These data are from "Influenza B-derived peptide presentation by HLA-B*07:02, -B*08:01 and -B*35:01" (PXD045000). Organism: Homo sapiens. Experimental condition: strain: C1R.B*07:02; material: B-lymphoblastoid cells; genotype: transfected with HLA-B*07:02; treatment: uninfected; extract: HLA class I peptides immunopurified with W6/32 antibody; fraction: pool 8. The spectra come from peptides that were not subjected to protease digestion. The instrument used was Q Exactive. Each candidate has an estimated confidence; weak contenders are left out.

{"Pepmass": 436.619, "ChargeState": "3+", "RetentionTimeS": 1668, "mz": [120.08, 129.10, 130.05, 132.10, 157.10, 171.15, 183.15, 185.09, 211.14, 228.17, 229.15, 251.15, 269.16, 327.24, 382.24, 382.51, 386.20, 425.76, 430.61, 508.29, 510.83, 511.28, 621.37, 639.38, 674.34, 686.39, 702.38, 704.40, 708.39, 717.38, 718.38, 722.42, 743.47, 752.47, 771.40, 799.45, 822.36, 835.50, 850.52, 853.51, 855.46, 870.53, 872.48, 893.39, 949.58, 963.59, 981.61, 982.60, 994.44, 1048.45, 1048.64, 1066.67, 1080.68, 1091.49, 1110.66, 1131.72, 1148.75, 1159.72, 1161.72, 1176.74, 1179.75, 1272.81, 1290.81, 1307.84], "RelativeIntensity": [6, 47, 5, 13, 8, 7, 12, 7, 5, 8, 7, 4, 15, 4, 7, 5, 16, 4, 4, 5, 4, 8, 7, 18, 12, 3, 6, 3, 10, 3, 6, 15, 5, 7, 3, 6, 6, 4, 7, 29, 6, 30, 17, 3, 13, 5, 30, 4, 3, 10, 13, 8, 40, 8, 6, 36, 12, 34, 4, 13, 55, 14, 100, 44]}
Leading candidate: KVVKTLKEIHL
Reliability: 99%
Calculated mass: 1306.8337 Da
Share of listed intensity explained: 42%
Protein match: Syntaxin-binding protein 2 (STXBP2, Q15833)
Residues: 125-135
Taxon: Homo sapiens
Precursor neutral mass: 1306.835 Da
Explained peaks:
132.10	y1
211.14	b2-NH3
228.17	b2
251.15	y2-H2O
269.16	y2
327.24	b3
382.24	y3
430.61	prec-H2O+++
508.29	int. KEIH
621.37	y5-H2O
639.38	y5
752.47	y6
835.50	y7-H2O
853.51	y7
981.61	y8
1080.68	y9
1148.75	a10
1159.72	b10-NH3
1176.74	b10
1179.75	y10
1307.84	prec